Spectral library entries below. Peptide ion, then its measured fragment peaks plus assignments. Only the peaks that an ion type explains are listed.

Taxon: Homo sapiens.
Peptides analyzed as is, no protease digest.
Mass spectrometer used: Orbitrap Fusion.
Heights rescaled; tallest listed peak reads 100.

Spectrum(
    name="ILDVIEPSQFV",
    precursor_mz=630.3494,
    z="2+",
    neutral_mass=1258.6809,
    productMz=[118.09, 120.08, 199.18, 265.15, 295.14, 313.15, 342.20, 393.21, 441.27, 554.36, 577.30, 683.40, 706.34, 995.54],
    I=[10, 68, 10, 27, 15, 14, 31, 31, 20, 22, 100, 62, 21, 31],
    label=["y1", "imm. F", "a2", "y2", "int(PSQ-H2O)", "int(PSQ)", "b3", "y3", "b4", "b5", "y5", "b6", "y6", "b9"]
)
Certainty: secure, 99%

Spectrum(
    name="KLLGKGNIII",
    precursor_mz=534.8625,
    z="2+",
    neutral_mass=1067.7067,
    productMz=[84.08, 86.10, 245.19, 711.46, 796.55, 807.52, 824.55, 827.55, 909.64, 937.63, 940.63, 1068.73],
    I=[7, 10, 1, 1, 5, 2, 8, 2, 9, 6, 2, 100],
    label=["imm. K-NH3", "imm. L/I", "y2", "b7", "a8", "b8-NH3", "b8", "y8", "a9", "b9", "y9", "precursor"]
)
Certainty: secure, 99%

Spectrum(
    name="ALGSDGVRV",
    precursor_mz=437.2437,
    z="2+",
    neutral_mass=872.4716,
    productMz=[86.10, 145.06, 157.13, 171.11, 185.13, 242.15, 257.16, 260.09, 274.19, 313.20, 317.11, 329.18, 430.28, 444.21, 545.30, 632.34, 671.35, 689.36, 756.40, 784.43, 802.44, 873.48],
    I=[26, 1, 35, 1, 18, 2, 3, 1, 2, 2, 2, 1, 16, 1, 7, 8, 5, 100, 2, 2, 7, 51],
    label=["imm. L/I", "int(GS)", "a2", "int(LG)", "b2", "b3", "y2-NH3", "int(GSD)", "y2", "int(GVR)", "int(GSDG)", "b4", "y4", "b5", "y5", "y6", "y7-H2O", "y7", "b8", "y8-H2O", "y8", "precursor"]
)
Certainty: secure, 98%

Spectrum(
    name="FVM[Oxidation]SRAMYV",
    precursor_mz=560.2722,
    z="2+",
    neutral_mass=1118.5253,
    productMz=[118.09, 120.08, 136.08, 219.15, 247.15, 281.15, 637.32, 708.36, 726.37, 775.40, 809.40, 811.40, 839.40, 873.41, 908.47, 1002.46, 1119.54],
    I=[2, 14, 9, 8, 3, 6, 2, 3, 8, 3, 13, 3, 20, 22, 2, 18, 100],
    label=["y1", "imm. F", "imm. Y", "a2", "b2", "y2", "b5", "b6", "y6", "b7-CH4SO", "y7-CH4SO", "a7", "b7", "y7", "y8-CH4SO", "b8", "precursor"]
)
Certainty: secure, 99%

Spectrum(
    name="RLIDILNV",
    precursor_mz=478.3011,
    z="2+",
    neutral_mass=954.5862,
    productMz=[86.10, 87.06, 118.09, 215.10, 228.13, 229.12, 232.13, 270.19, 328.19, 345.21, 383.28, 469.79, 481.28, 498.30, 611.39, 696.48, 724.47, 810.52, 838.51],
    I=[45, 8, 8, 11, 4, 2, 20, 1, 2, 2, 3, 4, 8, 90, 80, 12, 100, 4, 37],
    label=["imm. L/I", "imm. N", "y1", "y2-NH3", "int(LN)", "int(ID)", "y2", "b2", "y3-NH3", "y3", "b3", "precursor-NH3(2+)", "b4-NH3", "b4", "b5", "a6", "b6", "a7", "b7"]
)
Certainty: secure, 99%